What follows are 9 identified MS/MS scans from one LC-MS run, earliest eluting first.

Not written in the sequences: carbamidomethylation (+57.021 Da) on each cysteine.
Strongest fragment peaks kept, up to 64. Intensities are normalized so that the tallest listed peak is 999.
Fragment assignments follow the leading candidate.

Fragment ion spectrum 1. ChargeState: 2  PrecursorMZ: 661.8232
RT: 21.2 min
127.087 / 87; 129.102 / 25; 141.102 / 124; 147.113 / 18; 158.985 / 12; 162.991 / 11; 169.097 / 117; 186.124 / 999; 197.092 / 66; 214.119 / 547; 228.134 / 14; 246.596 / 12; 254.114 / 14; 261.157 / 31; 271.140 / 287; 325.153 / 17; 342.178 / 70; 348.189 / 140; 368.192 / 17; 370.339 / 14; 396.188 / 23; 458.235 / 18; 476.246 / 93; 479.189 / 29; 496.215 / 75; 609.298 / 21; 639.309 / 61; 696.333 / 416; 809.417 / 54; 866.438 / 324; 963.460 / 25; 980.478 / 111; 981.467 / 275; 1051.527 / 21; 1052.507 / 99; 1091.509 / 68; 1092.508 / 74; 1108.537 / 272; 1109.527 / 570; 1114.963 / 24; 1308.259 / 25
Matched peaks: 147.113 -> y(1)+, 261.157 -> y(2)+, 348.189 -> y(3)+, 476.246 -> y(4)+, 639.309 -> y(5)+, 696.333 -> y(6)+, 809.417 -> y(7)+, 866.438 -> y(8)+, 981.467 -> y(9)+, 1052.507 -> y(10)+, 1109.527 -> y(11)+, 214.119 -> b(2)+, 271.140 -> b(3)+, 342.178 -> b(4)+, 129.102 -> y(1)-H2O+, 458.235 -> y(4)-H2O+, 963.460 -> y(9)-H2O+, 1091.509 -> y(11)-H2O+, 1092.508 -> y(11)-NH3+, 197.092 -> b(2)-NH3+, 254.114 -> b(3)-NH3+, 325.153 -> b(4)-NH3+, 496.215 -> b(6)-H2O+, 609.298 -> b(7)-H2O+, 186.124 -> a(2)+, 228.134 -> VGA internal
Candidates:
- NVGAN[+0.9840]GIGYQSNK [0.99]
Explained intensity: 83% | Bonds covered: 11 of 12 | Order not fixed by the main ion series: N1-V2

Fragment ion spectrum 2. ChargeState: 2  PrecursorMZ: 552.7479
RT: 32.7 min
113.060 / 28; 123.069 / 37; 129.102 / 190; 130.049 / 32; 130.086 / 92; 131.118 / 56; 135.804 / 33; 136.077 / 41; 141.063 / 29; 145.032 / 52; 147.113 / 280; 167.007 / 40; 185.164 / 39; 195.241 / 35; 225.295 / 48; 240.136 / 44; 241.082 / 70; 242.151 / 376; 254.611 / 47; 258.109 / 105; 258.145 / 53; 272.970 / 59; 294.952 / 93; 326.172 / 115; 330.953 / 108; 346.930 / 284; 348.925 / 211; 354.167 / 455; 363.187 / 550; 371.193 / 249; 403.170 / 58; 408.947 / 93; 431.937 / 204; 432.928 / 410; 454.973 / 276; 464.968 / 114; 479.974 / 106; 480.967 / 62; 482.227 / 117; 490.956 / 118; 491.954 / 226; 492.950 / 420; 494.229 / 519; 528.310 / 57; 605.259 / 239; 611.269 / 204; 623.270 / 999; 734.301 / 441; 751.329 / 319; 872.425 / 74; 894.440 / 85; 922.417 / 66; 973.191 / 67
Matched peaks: 147.113 -> y(1)+, 363.187 -> y(3)+, 494.229 -> y(4)+, 623.270 -> y(5)+, 751.329 -> y(6)+, 241.082 -> b(2)+, 354.167 -> b(3)+, 482.227 -> b(4)+, 611.269 -> b(5)+, 129.102 -> y(1)-H2O+, 130.086 -> y(1)-NH3+, 258.145 -> y(2)-H2O+, 605.259 -> y(5)-H2O+, 734.301 -> y(6)-NH3+, 326.172 -> a(3)+, 242.151 -> LQ internal, 258.109 -> QE internal, 371.193 -> ELQ internal
Candidates:
- [-17.0265]-QELQEMSEK [0.99]
Explained intensity: 59% | Bonds covered: 6 of 8 | Order not fixed by the main ion series: Q1-E2, S7-E8

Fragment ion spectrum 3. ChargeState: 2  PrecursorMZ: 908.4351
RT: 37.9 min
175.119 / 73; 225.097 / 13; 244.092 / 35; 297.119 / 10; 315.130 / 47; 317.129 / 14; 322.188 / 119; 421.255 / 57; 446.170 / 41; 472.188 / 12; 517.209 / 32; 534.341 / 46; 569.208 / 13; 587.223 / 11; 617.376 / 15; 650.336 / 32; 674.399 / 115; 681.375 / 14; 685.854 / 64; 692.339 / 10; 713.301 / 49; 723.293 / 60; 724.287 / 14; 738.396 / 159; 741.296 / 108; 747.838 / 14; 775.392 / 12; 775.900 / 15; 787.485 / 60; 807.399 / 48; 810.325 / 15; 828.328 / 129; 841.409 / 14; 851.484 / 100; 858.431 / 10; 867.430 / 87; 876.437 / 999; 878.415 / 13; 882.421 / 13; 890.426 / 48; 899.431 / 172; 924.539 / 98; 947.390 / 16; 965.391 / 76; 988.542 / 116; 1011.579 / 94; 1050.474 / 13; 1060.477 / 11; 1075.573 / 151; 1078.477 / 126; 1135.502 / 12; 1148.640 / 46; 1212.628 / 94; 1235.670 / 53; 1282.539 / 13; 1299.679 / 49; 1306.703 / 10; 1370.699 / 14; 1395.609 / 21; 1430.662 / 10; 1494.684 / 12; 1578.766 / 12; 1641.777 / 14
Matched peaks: 175.119 -> y(1)+, 322.188 -> y(2)+, 421.255 -> y(3)+, 534.341 -> y(4)+, 681.375 -> y(5)+, 738.396 -> y(6)+, 851.484 -> y(7)+, 988.542 -> y(8)+, 1075.573 -> y(9)+, 1212.628 -> y(10)+, 1299.679 -> y(11)+, 650.336 -> y(11)++, 1370.699 -> y(12)+, 685.854 -> y(12)++, 807.399 -> y(14)++, 317.129 -> b(3)+, 446.170 -> b(4)+, 517.209 -> b(5)+, 741.296 -> b(7)+, 828.328 -> b(8)+, 965.391 -> b(9)+, 1078.477 -> b(10)+, 1135.502 -> b(11)+, 1282.539 -> b(12)+, 1395.609 -> b(13)+, 1494.684 -> b(14)+, 747.838 -> b(14)++, 617.376 -> y(5)-CH4SO+, 674.399 -> y(6)-CH4SO+, 787.485 -> y(7)-CH4SO+, 924.539 -> y(8)-CH4SO+, 1011.579 -> y(9)-CH4SO+, 1148.640 -> y(10)-CH4SO+, 1235.670 -> y(11)-CH4SO+, 1306.703 -> y(12)-CH4SO+, 723.293 -> b(7)-H2O+, 810.325 -> b(8)-H2O+, 947.390 -> b(9)-H2O+, 1060.477 -> b(10)-H2O+, 713.301 -> a(7)+, 1050.474 -> a(10)+, 876.437 -> precursor-CH4SO++, 899.431 -> precursor-H2O++, 225.097 -> SH internal, 244.092 -> NE internal, 297.119 -> NEA-H2O internal, 315.130 -> NEA internal
Candidates:
- AMNEASHSHLGM[+15.9949]LVFR [0.99]
Explained intensity: 92% | Bonds covered: 14 of 15 | Order not fixed by the main ion series: A1-M2

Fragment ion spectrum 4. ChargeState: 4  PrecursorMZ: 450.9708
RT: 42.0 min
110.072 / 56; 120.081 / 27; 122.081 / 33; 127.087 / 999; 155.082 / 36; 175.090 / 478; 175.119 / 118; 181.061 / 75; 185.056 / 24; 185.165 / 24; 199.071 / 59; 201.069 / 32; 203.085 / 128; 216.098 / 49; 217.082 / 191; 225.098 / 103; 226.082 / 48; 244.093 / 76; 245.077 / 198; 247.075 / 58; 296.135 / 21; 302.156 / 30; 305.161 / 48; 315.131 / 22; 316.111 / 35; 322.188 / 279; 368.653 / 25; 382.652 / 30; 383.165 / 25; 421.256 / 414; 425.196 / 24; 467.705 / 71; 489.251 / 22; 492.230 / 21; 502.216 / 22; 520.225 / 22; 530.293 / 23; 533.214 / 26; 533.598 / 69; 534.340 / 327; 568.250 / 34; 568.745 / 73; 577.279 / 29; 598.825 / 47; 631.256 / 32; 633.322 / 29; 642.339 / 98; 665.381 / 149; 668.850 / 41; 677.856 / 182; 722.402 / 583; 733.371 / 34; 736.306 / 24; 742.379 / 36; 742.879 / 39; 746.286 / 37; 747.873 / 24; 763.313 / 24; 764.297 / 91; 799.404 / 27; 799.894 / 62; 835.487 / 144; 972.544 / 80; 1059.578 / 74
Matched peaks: 175.119 -> y(1)+, 322.188 -> y(2)+, 421.256 -> y(3)+, 534.340 -> y(4)+, 665.381 -> y(5)+, 722.402 -> y(6)+, 835.487 -> y(7)+, 972.544 -> y(8)+, 1059.578 -> y(9)+, 530.293 -> y(9)++, 598.825 -> y(10)++, 642.339 -> y(11)++, 677.856 -> y(12)++, 742.379 -> y(13)++, 799.894 -> y(14)++, 533.598 -> y(14)+++, 577.279 -> y(15)+++, 203.085 -> b(2)+, 568.745 -> b(11)++, 305.161 -> y(2)-NH3+, 668.850 -> y(12)-H2O++, 733.371 -> y(13)-H2O++, 175.090 -> a(2)+, 217.082 -> N[+0.9840]E-CO internal, 225.098 -> SH internal, 245.077 -> N[+0.9840]E internal, 247.075 -> MN[+0.9840] internal, 296.135 -> ASH internal, 302.156 -> LGM internal, 383.165 -> ASHS internal, 110.072 -> imm(H), 120.081 -> imm(F), 742.879 -> y(13)++ iso1
Candidates:
- AMN[+0.9840]EASHSHLGMLVFR [0.85]
- AMNEASHSHLGMLVFR selected as M+1 [0.10]
Explained intensity: 67% | Bonds covered: 15 of 15 | Order not fixed by the main ion series: none

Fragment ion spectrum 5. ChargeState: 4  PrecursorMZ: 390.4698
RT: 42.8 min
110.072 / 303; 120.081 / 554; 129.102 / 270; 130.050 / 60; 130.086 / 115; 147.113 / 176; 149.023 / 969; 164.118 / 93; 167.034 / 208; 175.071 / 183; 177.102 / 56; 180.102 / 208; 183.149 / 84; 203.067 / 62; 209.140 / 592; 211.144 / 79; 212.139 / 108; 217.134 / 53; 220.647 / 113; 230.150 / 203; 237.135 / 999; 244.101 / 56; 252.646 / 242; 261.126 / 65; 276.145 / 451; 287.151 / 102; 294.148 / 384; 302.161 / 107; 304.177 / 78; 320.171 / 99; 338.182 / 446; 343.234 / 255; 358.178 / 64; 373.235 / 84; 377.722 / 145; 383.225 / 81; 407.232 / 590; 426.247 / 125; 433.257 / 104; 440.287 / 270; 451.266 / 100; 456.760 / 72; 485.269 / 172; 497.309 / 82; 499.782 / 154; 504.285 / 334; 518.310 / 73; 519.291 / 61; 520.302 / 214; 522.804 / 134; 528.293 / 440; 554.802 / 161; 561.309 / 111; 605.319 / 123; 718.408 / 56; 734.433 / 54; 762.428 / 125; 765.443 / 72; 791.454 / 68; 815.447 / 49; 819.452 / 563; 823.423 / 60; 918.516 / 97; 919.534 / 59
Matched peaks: 147.113 -> y(1)+, 294.148 -> y(2)+, 407.232 -> y(3)+, 504.285 -> y(4)+, 252.646 -> y(4)++, 561.309 -> y(5)+, 554.802 -> y(9)++, 237.135 -> b(2)+, 338.182 -> b(3)+, 451.266 -> b(4)+, 377.722 -> b(6)++, 426.247 -> b(7)++, 499.782 -> b(8)++, 528.293 -> b(9)++, 129.102 -> y(1)-H2O+, 130.086 -> y(1)-NH3+, 230.150 -> y(2)-CH4SO+, 343.234 -> y(3)-CH4SO+, 440.287 -> y(4)-CH4SO+, 220.647 -> y(4)-CH4SO++, 497.309 -> y(5)-CH4SO+, 522.804 -> y(9)-CH4SO++, 320.171 -> b(3)-H2O+, 433.257 -> b(4)-H2O+, 217.134 -> b(4)-H2O++, 519.291 -> b(9)-H2O++, 209.140 -> a(2)+, 183.149 -> PL-CO internal, 211.144 -> PL internal, 261.126 -> LM[+15.9949] internal, 304.177 -> FR internal, 358.178 -> PLM[+15.9949] internal, 518.310 -> TLFR internal, 110.072 -> imm(H), 120.081 -> imm(F)
Candidates:
- HVTLFRPFGPLM[+15.9949]K [0.99]
Explained intensity: 64% | Bonds covered: 10 of 12 | Order not fixed by the main ion series: H1-V2, F5-R6

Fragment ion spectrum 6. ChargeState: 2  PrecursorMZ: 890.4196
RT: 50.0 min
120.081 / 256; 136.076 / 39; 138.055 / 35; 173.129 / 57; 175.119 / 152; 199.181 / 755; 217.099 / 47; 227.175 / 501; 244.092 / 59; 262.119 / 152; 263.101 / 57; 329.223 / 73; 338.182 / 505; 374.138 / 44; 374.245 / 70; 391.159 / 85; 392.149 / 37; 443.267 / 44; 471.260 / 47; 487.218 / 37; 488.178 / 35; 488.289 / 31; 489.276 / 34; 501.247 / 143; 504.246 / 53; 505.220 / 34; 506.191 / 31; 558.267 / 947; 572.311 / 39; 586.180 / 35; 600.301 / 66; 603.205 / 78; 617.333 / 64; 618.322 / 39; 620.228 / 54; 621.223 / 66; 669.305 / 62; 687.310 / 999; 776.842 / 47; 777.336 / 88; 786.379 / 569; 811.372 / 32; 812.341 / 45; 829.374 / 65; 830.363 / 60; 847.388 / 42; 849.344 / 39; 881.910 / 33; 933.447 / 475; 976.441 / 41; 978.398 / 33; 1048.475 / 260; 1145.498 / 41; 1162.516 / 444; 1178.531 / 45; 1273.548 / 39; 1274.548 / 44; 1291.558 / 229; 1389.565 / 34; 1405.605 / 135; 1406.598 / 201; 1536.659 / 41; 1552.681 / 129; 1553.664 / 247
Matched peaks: 175.119 -> y(1)+, 338.182 -> y(2)+, 501.247 -> y(3)+, 558.267 -> y(4)+, 687.310 -> y(5)+, 786.379 -> y(6)+, 933.447 -> y(7)+, 1048.475 -> y(8)+, 1162.516 -> y(9)+, 1291.558 -> y(10)+, 1406.598 -> y(11)+, 1553.664 -> y(12)+, 777.336 -> y(12)++, 227.175 -> b(2)+, 374.245 -> b(3)+, 489.276 -> b(4)+, 847.388 -> b(7)+, 669.305 -> y(5)-H2O+, 1145.498 -> y(9)-NH3+, 1273.548 -> y(10)-H2O+, 1389.565 -> y(11)-NH3+, 471.260 -> b(4)-H2O+, 600.301 -> b(5)-H2O+, 829.374 -> b(7)-H2O+, 830.363 -> b(7)-NH3+, 976.441 -> b(8)-H2O+, 199.181 -> a(2)+, 881.910 -> precursor-NH3++, 244.092 -> EN internal, 263.101 -> FN[+0.9840] internal, 374.138 -> FN[+0.9840]E-H2O internal, 392.149 -> FN[+0.9840]E internal, 506.191 -> FN[+0.9840]EN internal, 120.081 -> imm(F), 136.076 -> imm(Y), 1274.548 -> y(10)-H2O+ iso1
Candidates:
- LIFN[+0.9840]ENDFVEGYYR [0.90]
- LIFNENDFVEGYYR selected as M+1 [0.10]
Explained intensity: 83% | Bonds covered: 12 of 13 | Order not fixed by the main ion series: none

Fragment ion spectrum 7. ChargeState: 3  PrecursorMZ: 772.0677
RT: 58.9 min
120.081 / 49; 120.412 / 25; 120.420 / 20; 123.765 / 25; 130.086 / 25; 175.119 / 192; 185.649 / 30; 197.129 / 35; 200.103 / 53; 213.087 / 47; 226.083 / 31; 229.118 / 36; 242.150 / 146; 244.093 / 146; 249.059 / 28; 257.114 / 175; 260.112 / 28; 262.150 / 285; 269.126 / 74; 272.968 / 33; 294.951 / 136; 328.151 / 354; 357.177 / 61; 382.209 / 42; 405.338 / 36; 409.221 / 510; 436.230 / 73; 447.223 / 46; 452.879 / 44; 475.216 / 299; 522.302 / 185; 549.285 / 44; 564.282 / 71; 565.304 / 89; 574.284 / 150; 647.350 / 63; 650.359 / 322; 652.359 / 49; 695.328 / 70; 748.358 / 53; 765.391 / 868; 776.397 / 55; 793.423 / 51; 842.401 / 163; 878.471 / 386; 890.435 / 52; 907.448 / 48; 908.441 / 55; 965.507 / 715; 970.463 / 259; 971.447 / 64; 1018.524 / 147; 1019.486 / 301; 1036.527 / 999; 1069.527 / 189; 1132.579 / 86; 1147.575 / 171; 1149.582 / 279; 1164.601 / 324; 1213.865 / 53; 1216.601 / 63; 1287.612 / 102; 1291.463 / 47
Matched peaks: 175.119 -> y(1)+, 262.150 -> y(2)+, 409.221 -> y(3)+, 522.302 -> y(4)+, 650.359 -> y(5)+, 765.391 -> y(6)+, 878.471 -> y(7)+, 965.507 -> y(8)+, 1036.527 -> y(9)+, 1164.601 -> y(10)+, 565.304 -> b(5)+, 793.423 -> b(7)+, 907.448 -> b(8)+, 1149.582 -> b(10)+, 748.358 -> y(6)-NH3+, 1018.524 -> y(9)-H2O+, 1147.575 -> y(10)-NH3+, 574.284 -> y(10)-NH3++, 647.350 -> b(6)-NH3+, 776.397 -> b(7)-NH3+, 890.435 -> b(8)-NH3+, 1019.486 -> b(9)-NH3+, 1132.579 -> b(10)-NH3+, 200.103 -> QA internal, 226.083 -> EN-H2O internal, 229.118 -> VE internal, 242.150 -> IQ internal, 244.093 -> EN internal, 357.177 -> NEI internal, 120.081 -> imm(F)
Candidates:
- QSVHIVENEIQASIDQIFSR selected as M+1 [0.90]
Explained intensity: 71% | Bonds covered: 13 of 19 | Order not fixed by the main ion series: Q1-I5, V6-E7, E9-I10

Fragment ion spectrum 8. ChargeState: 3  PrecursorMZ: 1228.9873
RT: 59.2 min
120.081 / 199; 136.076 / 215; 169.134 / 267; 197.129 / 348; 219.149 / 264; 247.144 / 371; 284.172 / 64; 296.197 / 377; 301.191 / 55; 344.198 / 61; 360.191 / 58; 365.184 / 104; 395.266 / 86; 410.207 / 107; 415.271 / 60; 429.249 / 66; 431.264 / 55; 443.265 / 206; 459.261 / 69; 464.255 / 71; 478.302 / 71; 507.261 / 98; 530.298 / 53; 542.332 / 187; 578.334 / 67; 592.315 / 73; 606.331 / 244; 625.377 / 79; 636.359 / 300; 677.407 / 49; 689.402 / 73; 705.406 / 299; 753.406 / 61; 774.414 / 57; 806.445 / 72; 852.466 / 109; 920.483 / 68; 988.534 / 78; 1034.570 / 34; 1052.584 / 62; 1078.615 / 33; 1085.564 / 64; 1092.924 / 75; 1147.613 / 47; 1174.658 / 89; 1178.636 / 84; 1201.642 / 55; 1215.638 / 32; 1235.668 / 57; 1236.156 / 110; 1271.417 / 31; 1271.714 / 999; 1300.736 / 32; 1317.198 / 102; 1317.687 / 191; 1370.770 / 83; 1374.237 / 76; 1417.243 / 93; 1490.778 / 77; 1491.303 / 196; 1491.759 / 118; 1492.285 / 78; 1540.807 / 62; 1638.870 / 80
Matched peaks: 284.172 -> y(2)+, 1174.658 -> y(10)+, 1271.714 -> y(11)+, 636.359 -> y(11)++, 1370.770 -> y(12)+, 1178.636 -> y(21)++, 1235.668 -> y(22)++, 1317.198 -> y(23)++, 1417.243 -> y(25)++, 1490.778 -> y(26)++, 247.144 -> b(2)+, 410.207 -> b(3)+, 507.261 -> b(4)+, 606.331 -> b(5)+, 705.406 -> b(6)+, 852.466 -> b(7)+, 1052.584 -> b(9)+, 1215.638 -> b(10)+, 530.298 -> y(9)-H2O++, 1034.570 -> b(9)-H2O+, 219.149 -> a(2)+, 578.334 -> a(5)+, 677.407 -> a(6)+, 169.134 -> PV-CO internal, 197.129 -> PV internal, 296.197 -> PVV internal, 360.191 -> YPV internal, 443.265 -> PVVF internal, 459.261 -> YPVV internal, 120.081 -> imm(F), 136.076 -> imm(Y)
Candidates:
- VFYPVVFSLYNPAIVYANQEVPPPVEQQLVHK [0.90]
Explained intensity: 68% | Bonds covered: 13 of 31 | Order not fixed by the main ion series: V1-F2, S8-L9, P12-E20, P23-V30, H31-K32

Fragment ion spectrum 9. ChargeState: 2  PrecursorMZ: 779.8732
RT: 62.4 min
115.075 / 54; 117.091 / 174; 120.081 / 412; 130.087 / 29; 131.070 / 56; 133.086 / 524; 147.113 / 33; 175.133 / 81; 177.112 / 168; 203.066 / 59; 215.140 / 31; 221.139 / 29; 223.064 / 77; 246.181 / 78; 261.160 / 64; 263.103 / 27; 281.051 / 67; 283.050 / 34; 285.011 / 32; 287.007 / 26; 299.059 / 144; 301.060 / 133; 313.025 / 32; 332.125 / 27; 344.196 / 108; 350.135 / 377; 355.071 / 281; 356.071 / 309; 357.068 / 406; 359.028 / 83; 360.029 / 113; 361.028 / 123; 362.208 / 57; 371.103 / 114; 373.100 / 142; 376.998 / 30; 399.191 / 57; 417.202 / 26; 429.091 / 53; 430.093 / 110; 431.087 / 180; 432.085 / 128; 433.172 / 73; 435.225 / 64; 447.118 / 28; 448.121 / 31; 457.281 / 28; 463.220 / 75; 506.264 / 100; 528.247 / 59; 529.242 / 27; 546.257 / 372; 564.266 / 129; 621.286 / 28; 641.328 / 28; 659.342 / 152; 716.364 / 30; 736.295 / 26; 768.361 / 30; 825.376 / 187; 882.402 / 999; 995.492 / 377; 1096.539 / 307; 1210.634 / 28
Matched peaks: 147.113 -> y(1)+, 246.181 -> y(2)+, 506.264 -> y(4)+, 621.286 -> y(5)+, 768.361 -> y(6)+, 825.376 -> y(7)+, 882.402 -> y(8)+, 995.492 -> y(9)+, 1096.539 -> y(10)+, 203.066 -> b(2)+, 350.135 -> b(3)+, 463.220 -> b(4)+, 564.266 -> b(5)+, 130.087 -> y(1)-NH3+, 332.125 -> b(3)-H2O+, 546.257 -> b(5)-H2O+, 659.342 -> b(6)-H2O+, 716.364 -> b(7)-H2O+, 435.225 -> a(4)+, 215.140 -> LT internal, 261.160 -> FL internal, 263.103 -> DF internal, 344.196 -> FLT-H2O internal, 362.208 -> FLT internal, 120.081 -> imm(F)
Candidates:
- SDFLTIGGFDMEVK [0.90]
Explained intensity: 50% | Bonds covered: 11 of 13 | Order not fixed by the main ion series: S1-D2, M11-E12

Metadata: Sample: Homo sapiens. Proteolytic enzyme: trypsin. Peptides were fragmented with HCD.